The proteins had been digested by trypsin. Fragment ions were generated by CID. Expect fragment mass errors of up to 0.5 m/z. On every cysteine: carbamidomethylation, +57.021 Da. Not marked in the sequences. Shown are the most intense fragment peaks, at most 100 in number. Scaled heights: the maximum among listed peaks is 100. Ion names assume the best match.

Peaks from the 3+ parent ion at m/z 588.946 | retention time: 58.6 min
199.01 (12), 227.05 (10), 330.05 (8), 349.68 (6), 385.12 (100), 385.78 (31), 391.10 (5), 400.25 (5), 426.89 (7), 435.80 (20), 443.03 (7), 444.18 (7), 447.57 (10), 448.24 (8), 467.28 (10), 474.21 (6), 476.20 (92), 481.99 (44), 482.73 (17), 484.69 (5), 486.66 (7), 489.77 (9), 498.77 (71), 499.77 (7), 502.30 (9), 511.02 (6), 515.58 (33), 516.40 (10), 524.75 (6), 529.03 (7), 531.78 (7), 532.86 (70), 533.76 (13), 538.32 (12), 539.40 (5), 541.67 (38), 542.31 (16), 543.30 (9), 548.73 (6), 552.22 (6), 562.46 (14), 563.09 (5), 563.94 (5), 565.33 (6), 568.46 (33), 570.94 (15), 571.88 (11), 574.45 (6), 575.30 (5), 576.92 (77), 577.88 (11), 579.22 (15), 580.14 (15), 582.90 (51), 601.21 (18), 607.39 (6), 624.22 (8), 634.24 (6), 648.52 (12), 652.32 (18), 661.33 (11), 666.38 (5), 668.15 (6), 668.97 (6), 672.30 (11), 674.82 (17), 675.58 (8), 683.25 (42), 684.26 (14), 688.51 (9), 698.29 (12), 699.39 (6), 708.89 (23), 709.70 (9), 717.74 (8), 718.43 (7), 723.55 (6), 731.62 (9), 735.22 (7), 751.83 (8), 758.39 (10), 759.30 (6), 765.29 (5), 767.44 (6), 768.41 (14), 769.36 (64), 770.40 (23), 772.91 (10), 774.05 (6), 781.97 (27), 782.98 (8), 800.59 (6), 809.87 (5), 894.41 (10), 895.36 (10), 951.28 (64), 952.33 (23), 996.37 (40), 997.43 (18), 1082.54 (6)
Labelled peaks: y5 624.22, y9 996.37, b2 227.05, b5 601.21, b6 698.29, b7 769.36, b8(2+) 435.80, b11-H2O(2+) 562.46, a2 199.01, prec-H2O(3+) 582.90, b6 13C 699.39, b7 13C 770.40, y9 13C 997.43
Proposed sequence: ILDQMPATPSSPMYVD (90%)
Modifications: none; Molecular formula: C77H121N17O26S2; Calculated mass: 1763.8110 Da; Measured neutral mass: 1763.816 Da; Residues the ladder does not order: D3-M5, P9-S11, P12-D16